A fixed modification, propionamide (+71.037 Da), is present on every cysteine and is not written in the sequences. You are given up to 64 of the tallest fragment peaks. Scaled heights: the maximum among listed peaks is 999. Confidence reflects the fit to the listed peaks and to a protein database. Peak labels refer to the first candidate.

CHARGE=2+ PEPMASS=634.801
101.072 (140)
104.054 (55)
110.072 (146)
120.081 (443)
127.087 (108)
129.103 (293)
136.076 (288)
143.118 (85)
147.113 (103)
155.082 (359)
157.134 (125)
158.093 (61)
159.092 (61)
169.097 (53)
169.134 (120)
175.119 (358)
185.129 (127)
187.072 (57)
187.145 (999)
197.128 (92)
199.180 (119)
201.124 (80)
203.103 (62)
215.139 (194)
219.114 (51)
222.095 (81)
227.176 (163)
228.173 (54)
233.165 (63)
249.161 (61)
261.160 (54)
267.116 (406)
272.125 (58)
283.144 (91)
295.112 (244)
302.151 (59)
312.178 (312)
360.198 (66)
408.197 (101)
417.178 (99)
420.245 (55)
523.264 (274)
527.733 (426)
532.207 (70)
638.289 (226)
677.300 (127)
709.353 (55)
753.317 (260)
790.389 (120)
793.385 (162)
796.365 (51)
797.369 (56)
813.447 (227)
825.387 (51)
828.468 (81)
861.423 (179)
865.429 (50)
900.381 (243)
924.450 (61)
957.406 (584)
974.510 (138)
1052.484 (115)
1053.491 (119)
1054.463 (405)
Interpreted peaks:
175.119 → y1 +R
360.198 → y3 +NA
523.264 → y4 +Y
638.289 → y5 +D
753.317 → y6 +D
900.381 → y7 +F
957.406 → y8 +G
1054.463 → y9 +P
527.733 → y9(2+)
215.139 → b2 +TI
158.093 → y1-NH3
197.128 → b2-H2O
187.145 → a2
127.087 → internal PG-CO
155.082 → internal PG
302.151 → internal PGF
417.178 → internal PGFD
532.207 → internal PGFDD
120.081 → immonium F
136.076 → immonium Y
Possible sequences: {"TIPGFDDYNAR": "99%"}
Modifications: none
Elemental formula: C56H81N15O19
Calculated monoisotopic mass: 1267.5833 Da
Bond coverage: 8 of 10
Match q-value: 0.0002
Observed mass: 1267.587 Da
Order taken from the database: T1-I2, N9-A10

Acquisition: Enzymatic digestion was performed using trypsin. Instrument: Q Exactive.